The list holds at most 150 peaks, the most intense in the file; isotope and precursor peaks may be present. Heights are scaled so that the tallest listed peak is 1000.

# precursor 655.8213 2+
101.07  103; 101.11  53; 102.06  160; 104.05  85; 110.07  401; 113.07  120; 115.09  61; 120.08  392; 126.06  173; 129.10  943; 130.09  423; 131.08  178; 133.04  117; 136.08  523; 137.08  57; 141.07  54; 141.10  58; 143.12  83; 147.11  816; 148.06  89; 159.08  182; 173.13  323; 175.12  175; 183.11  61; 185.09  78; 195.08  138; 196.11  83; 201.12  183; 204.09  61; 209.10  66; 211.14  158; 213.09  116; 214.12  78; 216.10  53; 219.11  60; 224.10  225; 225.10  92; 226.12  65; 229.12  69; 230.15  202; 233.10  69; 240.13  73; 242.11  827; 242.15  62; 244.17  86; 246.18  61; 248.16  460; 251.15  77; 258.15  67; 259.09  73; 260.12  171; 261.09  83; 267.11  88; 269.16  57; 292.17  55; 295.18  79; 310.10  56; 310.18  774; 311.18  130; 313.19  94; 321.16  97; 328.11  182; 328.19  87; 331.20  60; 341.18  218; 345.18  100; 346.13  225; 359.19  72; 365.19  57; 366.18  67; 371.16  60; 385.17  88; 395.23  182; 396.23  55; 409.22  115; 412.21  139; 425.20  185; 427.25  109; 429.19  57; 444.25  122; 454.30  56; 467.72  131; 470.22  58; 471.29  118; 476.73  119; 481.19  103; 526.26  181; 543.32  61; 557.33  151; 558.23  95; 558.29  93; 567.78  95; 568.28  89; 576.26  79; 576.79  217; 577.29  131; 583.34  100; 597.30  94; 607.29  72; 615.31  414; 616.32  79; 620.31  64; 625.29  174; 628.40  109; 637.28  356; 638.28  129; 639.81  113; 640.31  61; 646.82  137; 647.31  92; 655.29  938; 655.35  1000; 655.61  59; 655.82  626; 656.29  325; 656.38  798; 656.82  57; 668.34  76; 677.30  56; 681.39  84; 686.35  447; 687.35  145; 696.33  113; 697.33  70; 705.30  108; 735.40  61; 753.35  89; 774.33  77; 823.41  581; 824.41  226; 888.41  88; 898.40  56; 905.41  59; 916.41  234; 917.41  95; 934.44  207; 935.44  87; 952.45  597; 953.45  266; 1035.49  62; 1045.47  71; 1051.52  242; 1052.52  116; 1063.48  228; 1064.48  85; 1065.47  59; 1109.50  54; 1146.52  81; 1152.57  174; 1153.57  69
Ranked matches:
  GTTVEHAGYFTK: 99%
PTMs: none; Formula: C59H87N15O19; Calculated mass: 1309.6303 Da; Explained intensity: 57%; Backbone bonds with an ion: 10 of 11; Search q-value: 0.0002; Measured neutral mass: 1309.628 Da
Peak assignments: 129.10 [y1-18]; 242.11 [b3-18]; 147.11 [y1]; 655.82 [p^2]; 952.45 [y8]; 823.41 [y7]; 136.08 [imm(Y)]; 248.16 [y2]; 686.35 [y6]; 130.09 [y1-17]; 615.31 [y5]; 110.07 [imm(H)]; 120.08 [imm(F)]; 173.13 [int(TV-28)]; 953.45 [y8 M+1]; 1051.52 [y9]; 916.41 [b9]; 1063.48 [b10]; 824.41 [y7 M+1]; 341.18 [b4-18]; 576.79 [y10^2]; 934.44 [y8-18]; 230.15 [y2-18]; 201.12 [int(TV)]; 159.08 [b2]; 395.23 [y3]; 526.26 [y9^2]; 131.08 [a2]; 1152.57 [y10]; 625.29 [b6]; 260.12 [b3]; 102.06 [imm(E)]; 687.35 [y6 M+1]; 412.21 [y7^2]; 646.82 [p-18^2]; 577.29 [y10^2 M+1]; 467.72 [y8-18^2]; 476.73 [y8^2]; 1052.52 [y9 M+1]; 696.33 [b7]; 567.78 [y10-18^2]; 917.41 [b9 M+1]; 597.30 [y5-18]; 558.29 [y4]; 647.31 [p-18^2 M+1]; 753.35 [b8]; 568.28 [y10-18^2 M+1]; 267.11 [int(EH)]; 935.44 [y8-18 M+1]; 1064.48 [b10 M+1]; 1146.52 [b11-18]; 616.32 [y5 M+1]; 668.34 [y6-18]; 359.19 [b4]; 607.29 [b6-18]; 1045.47 [b10-18]; 697.33 [b7 M+1]; 229.12 [int(VE)]; 1153.57 [y10 M+1]; 366.18 [int(VEH)]; 209.10 [int(HA)]; 1035.49 [a10]; 183.11 [int(TV-18)]; 331.20 [a4]; 470.22 [b5-18]; 137.08 [imm(Y) M+1]; 429.19 [int(HAGY)]; 898.40 [b9-18]; 396.23 [y3 M+1]; 141.07 [b2-18]; 101.11 [imm(K)]

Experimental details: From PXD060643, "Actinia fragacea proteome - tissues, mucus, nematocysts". Organism: Actinia fragacea. Experimental condition: extract: SDT buffer protein extract, trypsin digest. Proteolysis: trypsin. Which instrument and fragmentation? Q Exactive HF and HCD.